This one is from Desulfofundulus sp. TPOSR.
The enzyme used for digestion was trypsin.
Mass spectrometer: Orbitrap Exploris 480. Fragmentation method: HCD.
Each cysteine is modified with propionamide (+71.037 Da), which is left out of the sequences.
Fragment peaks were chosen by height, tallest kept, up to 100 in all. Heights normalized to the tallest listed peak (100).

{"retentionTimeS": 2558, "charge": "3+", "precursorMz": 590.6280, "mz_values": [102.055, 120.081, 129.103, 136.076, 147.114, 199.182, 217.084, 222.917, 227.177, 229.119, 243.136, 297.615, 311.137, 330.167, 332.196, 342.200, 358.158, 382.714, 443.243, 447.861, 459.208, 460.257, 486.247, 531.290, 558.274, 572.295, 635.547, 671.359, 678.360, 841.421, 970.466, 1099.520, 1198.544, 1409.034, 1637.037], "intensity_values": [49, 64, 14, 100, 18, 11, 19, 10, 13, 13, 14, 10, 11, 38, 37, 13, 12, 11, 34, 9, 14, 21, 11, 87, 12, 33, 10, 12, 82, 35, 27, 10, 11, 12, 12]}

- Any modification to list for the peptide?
  No.

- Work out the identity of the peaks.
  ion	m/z
y1 +K	147.114
y3 +GQ	332.196
y4 +Q	460.257
y5 +A	531.290
y6 +F	678.360
y7 +Y	841.421
y8 +E	970.466
y9 +E	1099.520
b2 +TD	217.084
b3 +I	330.167
b4 +L	443.243
b5 +E	572.295
b6 +V	671.359
y1-H2O	129.103
internal IL-CO	199.182
internal IL	227.177
internal DI	229.119
internal LE	243.136
E immonium	102.055
F immonium	120.081
Y immonium	136.076

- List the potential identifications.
  * TDILEVEEYFAQGQK [0.99]

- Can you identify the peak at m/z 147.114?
  m/z 147.114, ion y1, the last residue (K), charge 1+.

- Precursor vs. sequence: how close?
  Theory gives m/z 590.6246; the error is then +5.8 ppm.